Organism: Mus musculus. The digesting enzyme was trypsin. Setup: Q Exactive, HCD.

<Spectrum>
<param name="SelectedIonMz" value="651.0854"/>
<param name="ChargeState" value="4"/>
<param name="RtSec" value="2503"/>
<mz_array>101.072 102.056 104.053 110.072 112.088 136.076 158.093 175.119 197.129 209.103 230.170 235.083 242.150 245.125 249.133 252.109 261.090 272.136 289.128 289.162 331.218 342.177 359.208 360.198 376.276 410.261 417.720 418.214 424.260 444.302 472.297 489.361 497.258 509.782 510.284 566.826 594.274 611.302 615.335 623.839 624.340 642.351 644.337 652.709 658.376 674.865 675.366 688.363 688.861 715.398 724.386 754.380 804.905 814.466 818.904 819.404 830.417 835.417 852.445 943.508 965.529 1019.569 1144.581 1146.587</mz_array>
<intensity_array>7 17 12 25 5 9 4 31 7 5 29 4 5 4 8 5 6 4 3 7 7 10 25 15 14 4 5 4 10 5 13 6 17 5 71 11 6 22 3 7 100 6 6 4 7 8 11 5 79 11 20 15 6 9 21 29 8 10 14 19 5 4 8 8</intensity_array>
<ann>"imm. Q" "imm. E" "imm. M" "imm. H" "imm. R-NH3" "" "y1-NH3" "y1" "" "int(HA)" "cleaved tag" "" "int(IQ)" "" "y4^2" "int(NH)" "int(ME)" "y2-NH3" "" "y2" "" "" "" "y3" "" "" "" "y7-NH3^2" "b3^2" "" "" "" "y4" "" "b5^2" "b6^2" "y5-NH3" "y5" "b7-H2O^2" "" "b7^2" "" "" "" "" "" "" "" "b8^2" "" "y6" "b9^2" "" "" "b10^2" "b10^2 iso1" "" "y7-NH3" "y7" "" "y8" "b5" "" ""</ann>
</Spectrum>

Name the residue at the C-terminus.
It is arginine (R).

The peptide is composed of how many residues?
Its length is 18 residues.

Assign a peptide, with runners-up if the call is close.
- (tmt)-K(tmt)MEGDLN(deam)EMEIQLNHANR (prob. 98%)

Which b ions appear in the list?
b3, b5, b6, b7, b8, b9 and b10.

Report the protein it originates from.
Myosin-4 (Myh4, Q5SX39), residues 1621 to 1638 (shared; other genes: 1).

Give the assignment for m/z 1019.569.
m/z 1019.569 is identified as b5, representing the first 5 residues (KMEGD), charge 1+.